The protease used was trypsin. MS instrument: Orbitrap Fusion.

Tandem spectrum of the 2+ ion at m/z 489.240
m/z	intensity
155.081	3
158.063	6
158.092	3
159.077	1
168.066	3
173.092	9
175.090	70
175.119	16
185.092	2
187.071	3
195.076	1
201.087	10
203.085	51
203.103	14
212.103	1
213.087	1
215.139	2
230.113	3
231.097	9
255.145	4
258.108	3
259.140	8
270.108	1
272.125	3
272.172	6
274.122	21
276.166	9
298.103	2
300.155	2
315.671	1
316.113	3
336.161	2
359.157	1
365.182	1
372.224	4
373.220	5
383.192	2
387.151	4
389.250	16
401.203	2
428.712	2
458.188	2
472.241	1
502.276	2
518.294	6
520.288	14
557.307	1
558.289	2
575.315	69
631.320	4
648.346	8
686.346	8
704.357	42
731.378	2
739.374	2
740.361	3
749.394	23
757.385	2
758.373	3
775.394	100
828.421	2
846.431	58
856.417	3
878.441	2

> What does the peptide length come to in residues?
9 residues.

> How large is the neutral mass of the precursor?
From (m/z − 1.00728) × 2 we get 976.465 Da.

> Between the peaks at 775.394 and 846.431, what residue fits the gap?
The match is alanine (A): gap 71.037, residue mass 71.037.

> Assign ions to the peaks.
y1-NH3 at 158.092, EG-CO internal at 159.077, AE-CO internal at 173.092, a2 at 175.090, y1 at 175.119, EG internal at 187.071, AE internal at 201.087, b2 at 203.085, IT internal at 215.139, AEG internal at 258.108, y2-NH3 at 259.140, AAE internal at 272.125, b3 at 274.122, y2 at 276.166, EGE-H2O internal at 298.103, GEI internal at 300.155, EGE internal at 316.113, y3-NH3 at 372.224, AEGE internal at 387.151, y3 at 389.250, GEIT internal at 401.203, y4 at 518.294, y5-H2O at 557.307, y5-NH3 at 558.289, y5 at 575.315, y6-H2O at 686.346, y6 at 704.357, y7-H2O at 757.385, y7-NH3 at 758.373, y7 at 775.394, y8-H2O at 828.421, y8 at 846.431

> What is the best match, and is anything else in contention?
MAAEGEITR (0.99)

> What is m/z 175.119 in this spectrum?
The ion at m/z 175.119 is y1, corresponding to the last residue (R), charge 1+.